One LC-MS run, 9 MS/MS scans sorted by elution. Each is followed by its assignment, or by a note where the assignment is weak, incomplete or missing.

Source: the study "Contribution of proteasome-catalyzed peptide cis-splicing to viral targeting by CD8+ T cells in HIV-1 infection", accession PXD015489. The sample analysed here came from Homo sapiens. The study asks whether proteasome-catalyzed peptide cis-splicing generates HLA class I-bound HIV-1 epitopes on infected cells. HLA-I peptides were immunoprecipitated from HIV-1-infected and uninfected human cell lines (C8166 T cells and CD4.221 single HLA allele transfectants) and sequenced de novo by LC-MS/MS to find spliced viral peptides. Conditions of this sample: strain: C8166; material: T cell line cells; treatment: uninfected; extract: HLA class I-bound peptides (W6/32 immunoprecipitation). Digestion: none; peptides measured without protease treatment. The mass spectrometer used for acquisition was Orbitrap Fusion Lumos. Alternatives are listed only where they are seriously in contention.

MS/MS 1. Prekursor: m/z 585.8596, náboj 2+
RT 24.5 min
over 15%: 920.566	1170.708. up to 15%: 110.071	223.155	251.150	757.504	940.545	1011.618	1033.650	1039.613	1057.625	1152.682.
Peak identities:
110.071 → Imm-H
223.155 → a2
251.150 → b2
757.504 → y6
920.566 → y7
940.545 → b7
1011.618 → a8
1033.650 → y8
1039.613 → b8
1170.708 → precursor
Potential peptides:
#1 HIYKRKNVL: 0.99

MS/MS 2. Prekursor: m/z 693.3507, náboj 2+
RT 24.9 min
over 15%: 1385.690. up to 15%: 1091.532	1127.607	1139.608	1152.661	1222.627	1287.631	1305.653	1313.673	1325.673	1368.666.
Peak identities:
1091.532 → b9
1385.690 → precursor
Potential peptides:
#1 REEQSHPARLY: 0.60

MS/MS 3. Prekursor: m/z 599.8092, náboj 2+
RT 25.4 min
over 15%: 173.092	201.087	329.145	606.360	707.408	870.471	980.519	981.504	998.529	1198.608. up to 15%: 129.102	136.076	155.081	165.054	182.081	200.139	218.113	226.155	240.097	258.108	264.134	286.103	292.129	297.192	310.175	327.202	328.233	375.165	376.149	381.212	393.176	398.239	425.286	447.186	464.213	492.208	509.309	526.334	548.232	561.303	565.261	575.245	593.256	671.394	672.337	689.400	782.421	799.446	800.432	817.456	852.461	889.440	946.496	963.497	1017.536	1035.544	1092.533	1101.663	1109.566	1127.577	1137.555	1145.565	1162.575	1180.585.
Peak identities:
136.076 → Imm-Y
173.092 → a2
182.081 → y1
200.139 → int. KA
201.087 → b2
226.155 → int. PK
240.097 → int. EQ-H2O
258.108 → int. EQ
264.134 → int. QY-CO
292.129 → int. QY
297.192 → int. PKA
310.175 → y2
327.202 → int. TPK
328.233 → int. KAK
329.145 → b3
375.165 → int. QYT-H2O
381.212 → y3
393.176 → int. QYT
398.239 → int. TPKA
425.286 → int. PKAK
464.213 → a4
492.208 → b4
509.309 → y4
565.261 → a5
575.245 → b5-H2O
593.256 → b5
606.360 → y5
689.400 → y6-H2O
707.408 → y6
852.461 → y7-H2O
870.471 → y7
889.440 → b8
980.519 → y8-H2O
981.504 → y8-NH3
998.529 → y8
1017.536 → b9
1109.566 → y9-H2O
1127.577 → y9
1198.608 → precursor
Potential peptides:
#1 AEQYTPKAKY: 0.99

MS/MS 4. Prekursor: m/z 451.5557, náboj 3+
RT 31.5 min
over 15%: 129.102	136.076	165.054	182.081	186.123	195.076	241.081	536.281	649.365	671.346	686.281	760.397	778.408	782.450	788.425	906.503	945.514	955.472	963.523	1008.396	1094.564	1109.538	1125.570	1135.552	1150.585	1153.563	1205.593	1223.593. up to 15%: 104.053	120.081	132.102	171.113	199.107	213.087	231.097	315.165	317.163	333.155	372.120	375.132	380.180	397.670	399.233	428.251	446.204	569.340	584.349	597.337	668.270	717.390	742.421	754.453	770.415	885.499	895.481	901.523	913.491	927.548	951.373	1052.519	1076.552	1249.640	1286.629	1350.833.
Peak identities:
104.053 → Imm-M
136.076 → Imm-Y
171.113 → int. PT-CO
182.081 → y1
186.123 → int. GK
199.107 → int. PT
231.097 → a2
241.081 → b2-H2O
315.165 → int. GKE
317.163 → int. MGK
372.120 → b3-H2O
380.180 → y3
399.233 → int. EIR
428.251 → int. GKEI
446.204 → int. EMGK
536.281 → y4
649.365 → y5
686.281 → b6-H2O
760.397 → y6-H2O
778.408 → y6
906.503 → y7
945.514 → y8-H2O
955.472 → b8-H2O
963.523 → y8
1052.519 → b9-H2O
1076.552 → y9-H2O
1094.564 → y9
1153.563 → b10-H2O
1205.593 → y10-H2O
Potential peptides:
#1 EEMGKEIRPTY: 0.99

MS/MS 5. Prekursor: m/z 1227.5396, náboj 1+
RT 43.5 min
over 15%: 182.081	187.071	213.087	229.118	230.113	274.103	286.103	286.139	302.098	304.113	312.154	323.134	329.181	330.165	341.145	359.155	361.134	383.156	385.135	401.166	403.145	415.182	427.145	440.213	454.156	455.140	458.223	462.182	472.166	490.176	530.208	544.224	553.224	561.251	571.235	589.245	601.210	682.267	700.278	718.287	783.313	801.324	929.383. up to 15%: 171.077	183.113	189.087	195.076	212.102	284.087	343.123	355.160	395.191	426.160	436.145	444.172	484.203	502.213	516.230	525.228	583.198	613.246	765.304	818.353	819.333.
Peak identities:
182.081 → y1
189.087 → b2
274.103 → int. TDG
284.087 → int. DGE-H2O
286.139 → int. GEV
302.098 → int. DGE
304.113 → b3
312.154 → int. VET-H2O
329.181 → int. TQV
330.165 → int. VET
341.145 → int. ETQ-H2O
359.155 → int. ETQ
361.134 → b4
401.166 → int. DGEV
403.145 → int. TDGE
415.182 → int. GEVE
458.223 → int. VETQ
462.182 → a5
472.166 → b5-H2O
490.176 → b5
561.251 → a6
571.235 → b6-H2O
589.245 → b6
700.278 → b7-H2O
718.287 → b7
801.324 → b8-H2O
819.333 → b8
929.383 → b9-H2O
Potential peptides:
#1 STDGEVETQVY: 0.99

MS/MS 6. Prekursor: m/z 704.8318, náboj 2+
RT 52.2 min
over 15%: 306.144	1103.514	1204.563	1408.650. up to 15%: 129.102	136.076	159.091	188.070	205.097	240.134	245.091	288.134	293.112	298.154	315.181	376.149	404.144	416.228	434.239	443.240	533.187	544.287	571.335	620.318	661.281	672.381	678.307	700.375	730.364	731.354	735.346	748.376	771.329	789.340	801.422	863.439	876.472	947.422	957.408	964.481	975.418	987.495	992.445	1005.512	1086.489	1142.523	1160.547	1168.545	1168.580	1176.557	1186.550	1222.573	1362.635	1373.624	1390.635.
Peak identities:
136.076 → Imm-Y
159.091 → Imm-W
205.097 → y1
288.134 → y2-H2O
293.112 → int. EY
306.144 → y2
315.181 → int. WK
376.149 → a3
404.144 → b3
416.228 → y3-H2O
434.239 → y3
443.240 → int. KQW
533.187 → b4
544.287 → int. QWKT
571.335 → int. KQWK
620.318 → y4
661.281 → b5
730.364 → y5-H2O
731.354 → y5-NH3
748.376 → y5
771.329 → b6-H2O
789.340 → b6
876.472 → y6
947.422 → a7
957.408 → b7-H2O
975.418 → b7
987.495 → y7-H2O
1005.512 → y7
1086.489 → b8-NH3
1103.514 → b8
1168.580 → y8
1186.550 → b9-H2O
1204.563 → b9
1408.650 → precursor
Potential peptides:
#1 (-17.03)-QEYEKQWKTW: 0.99

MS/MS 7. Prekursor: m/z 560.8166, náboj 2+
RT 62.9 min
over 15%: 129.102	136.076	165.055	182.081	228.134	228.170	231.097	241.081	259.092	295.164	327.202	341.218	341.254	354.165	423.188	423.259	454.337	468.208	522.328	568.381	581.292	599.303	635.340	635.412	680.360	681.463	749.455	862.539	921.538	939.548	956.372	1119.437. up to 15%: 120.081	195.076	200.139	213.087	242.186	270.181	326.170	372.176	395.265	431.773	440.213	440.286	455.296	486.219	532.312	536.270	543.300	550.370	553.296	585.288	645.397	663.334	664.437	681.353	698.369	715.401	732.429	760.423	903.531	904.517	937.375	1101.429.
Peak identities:
136.076 → Imm-Y
182.081 → y1
200.139 → int. LN-CO
228.134 → int. LN
228.170 → int. VK
231.097 → a2
241.081 → b2-H2O
242.186 → int. KL
259.092 → b2
295.164 → y2
327.202 → int. NIV
341.218 → int. LNI
341.254 → int. IVK
354.165 → b3-H2O
372.176 → b3
423.259 → y3
431.773 → y7²⁺
440.286 → int. LNIV
454.337 → int. IVKL
455.296 → int. NIVK
468.208 → b4-H2O
486.219 → b4
522.328 → y4
581.292 → b5-H2O
599.303 → b5
635.412 → y5
680.360 → b6-H2O
698.369 → b6
732.429 → y6-NH3
749.455 → y6
862.539 → y7
921.538 → b8-H2O
939.548 → b8
Potential peptides:
#1 EELNIVKLY: 0.99

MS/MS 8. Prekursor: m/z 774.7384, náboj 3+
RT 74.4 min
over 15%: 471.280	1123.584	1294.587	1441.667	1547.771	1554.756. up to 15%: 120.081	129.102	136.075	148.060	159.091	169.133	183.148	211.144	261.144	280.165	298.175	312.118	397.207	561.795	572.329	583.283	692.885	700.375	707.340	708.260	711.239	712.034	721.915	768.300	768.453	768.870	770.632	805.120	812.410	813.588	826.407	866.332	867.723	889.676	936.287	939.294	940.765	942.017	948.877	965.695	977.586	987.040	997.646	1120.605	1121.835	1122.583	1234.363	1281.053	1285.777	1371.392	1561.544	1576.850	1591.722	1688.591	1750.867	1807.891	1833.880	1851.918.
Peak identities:
120.081 → Imm-F
148.060 → y1
183.148 → int. LP-CO
211.144 → int. LP
261.144 → y2
280.165 → int. PVT-H2O
298.175 → int. PVT
471.280 → y4
572.329 → y5
583.283 → b11²⁺
768.453 → y7
768.870 → b14-H2O²⁺
826.407 → b15²⁺
1294.587 → b12
1441.667 → b13
1554.756 → b14
1750.867 → b16
1851.918 → b17
Potential peptides:
#1 AHGERAELATEEFLPVTPILE: 0.90

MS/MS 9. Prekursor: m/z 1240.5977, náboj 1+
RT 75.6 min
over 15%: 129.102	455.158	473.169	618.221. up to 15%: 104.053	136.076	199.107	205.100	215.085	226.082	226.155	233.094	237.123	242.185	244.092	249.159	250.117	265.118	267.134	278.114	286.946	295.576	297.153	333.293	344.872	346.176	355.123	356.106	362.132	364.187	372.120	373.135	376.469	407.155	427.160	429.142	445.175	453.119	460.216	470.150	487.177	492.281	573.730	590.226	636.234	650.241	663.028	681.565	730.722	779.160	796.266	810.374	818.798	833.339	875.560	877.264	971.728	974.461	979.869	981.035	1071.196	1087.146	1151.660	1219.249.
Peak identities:
104.053 → Imm-M
136.076 → Imm-Y
267.134 → y2
346.176 → y3-H2O
364.187 → y3
372.120 → b3
445.175 → a4
473.169 → b4
492.281 → y4
618.221 → b5-H2O
636.234 → b5
974.461 → b8
Potential peptides:
#1 (-17.03)-QEMTYLKPTF: 0.99